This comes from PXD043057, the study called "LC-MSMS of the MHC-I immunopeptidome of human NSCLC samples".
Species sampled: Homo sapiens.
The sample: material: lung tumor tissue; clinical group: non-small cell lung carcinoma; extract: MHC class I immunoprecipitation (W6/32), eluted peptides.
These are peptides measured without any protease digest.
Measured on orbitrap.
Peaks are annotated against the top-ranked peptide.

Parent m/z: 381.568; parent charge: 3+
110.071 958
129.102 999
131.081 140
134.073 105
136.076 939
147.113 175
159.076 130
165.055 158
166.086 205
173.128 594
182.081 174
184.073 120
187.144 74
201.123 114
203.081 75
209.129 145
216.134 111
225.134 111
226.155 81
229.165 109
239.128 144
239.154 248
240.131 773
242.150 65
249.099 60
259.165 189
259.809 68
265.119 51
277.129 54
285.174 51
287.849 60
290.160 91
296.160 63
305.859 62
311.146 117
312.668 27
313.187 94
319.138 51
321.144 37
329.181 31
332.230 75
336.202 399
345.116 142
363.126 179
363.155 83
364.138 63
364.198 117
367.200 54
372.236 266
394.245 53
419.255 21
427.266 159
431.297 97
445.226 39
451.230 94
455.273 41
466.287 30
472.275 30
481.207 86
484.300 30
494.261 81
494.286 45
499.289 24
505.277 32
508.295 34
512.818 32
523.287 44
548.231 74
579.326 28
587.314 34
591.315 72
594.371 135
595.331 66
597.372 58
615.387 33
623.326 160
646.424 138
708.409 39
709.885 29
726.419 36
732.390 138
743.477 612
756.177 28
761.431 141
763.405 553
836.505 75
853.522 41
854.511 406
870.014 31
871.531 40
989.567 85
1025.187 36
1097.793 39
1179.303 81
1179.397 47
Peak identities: 147.113 y1+ +K; 332.230 y3+ +GK; 431.297 y4+ +V; 646.424 y6+ +SK; 743.477 y7+ +P; 871.531 y8+ +Q; 159.076 b2+ +AS; 129.102 y1-H2O+; 853.522 y8-H2O+; 854.511 y8-NH3+; 427.266 y8-H2O++; 484.300 y9-NH3++; 131.081 a2+
Best hit: ASIQPSKVGKK [99%]
Mods: none | Elemental formula: C50H91N15O15 | Monoisotopic mass: 1141.6819 Da | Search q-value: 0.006 | From protein: E3 ubiquitin-protein ligase ZNF598 (ZNF598, Q86UK7) | Position in protein: 580-590 | Measured neutral mass: 1141.682 Da | Residues the ladder does not order: A1-S2, S6-K7, G9-K10